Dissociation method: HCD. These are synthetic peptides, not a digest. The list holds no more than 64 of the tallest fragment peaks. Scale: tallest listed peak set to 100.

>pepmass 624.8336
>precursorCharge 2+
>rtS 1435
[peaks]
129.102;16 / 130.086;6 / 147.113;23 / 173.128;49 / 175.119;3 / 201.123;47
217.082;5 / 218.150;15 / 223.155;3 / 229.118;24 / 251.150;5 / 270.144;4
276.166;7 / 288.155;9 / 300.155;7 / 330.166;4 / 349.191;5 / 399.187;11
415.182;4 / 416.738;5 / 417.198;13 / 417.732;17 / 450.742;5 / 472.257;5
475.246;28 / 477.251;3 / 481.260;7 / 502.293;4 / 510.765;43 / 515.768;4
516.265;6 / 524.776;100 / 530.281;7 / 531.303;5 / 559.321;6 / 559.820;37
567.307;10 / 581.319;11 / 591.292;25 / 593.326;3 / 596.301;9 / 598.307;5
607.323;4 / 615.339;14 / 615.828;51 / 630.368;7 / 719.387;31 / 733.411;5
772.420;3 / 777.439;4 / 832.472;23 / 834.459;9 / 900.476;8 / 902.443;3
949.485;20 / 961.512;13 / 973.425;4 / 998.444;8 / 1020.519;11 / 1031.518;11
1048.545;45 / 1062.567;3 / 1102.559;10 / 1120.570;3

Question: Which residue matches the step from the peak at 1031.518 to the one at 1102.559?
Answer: A gap of 71.041 fits alanine (A), residue mass 71.037.

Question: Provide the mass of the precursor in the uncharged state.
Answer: Applying (m/z − 1.00728) × 2 yields 1247.653 Da.

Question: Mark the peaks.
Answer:
y1 +K	147.113
y2 +A	218.150
y3 +M	349.191
y4 +Q	477.251
y5 +N	591.292
y6 +K	719.387
y7 +L	832.472
y7++	416.738
y8 +E	961.512
y8++	481.260
y9 +S	1048.545
y9++	524.776
y10++ +L	581.319
b2 +SL	201.123
b3 +S	288.155
b4 +E	417.198
b5 +L	530.281
b7 +KN	772.420
b8 +Q	900.476
b8++	450.742
b9 +M	1031.518
b9++	516.265
b10 +A	1102.559
y1-H2O	129.102
y1-NH3	130.086
y8-H2O++	472.257
y9-H2O++	515.768
b3-H2O	270.144
b4-H2O	399.187
a2	173.128
parent-H2O++	615.828
int SE	217.082
int LSE	330.166

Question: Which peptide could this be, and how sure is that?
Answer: SLSELKNQMAK (99%)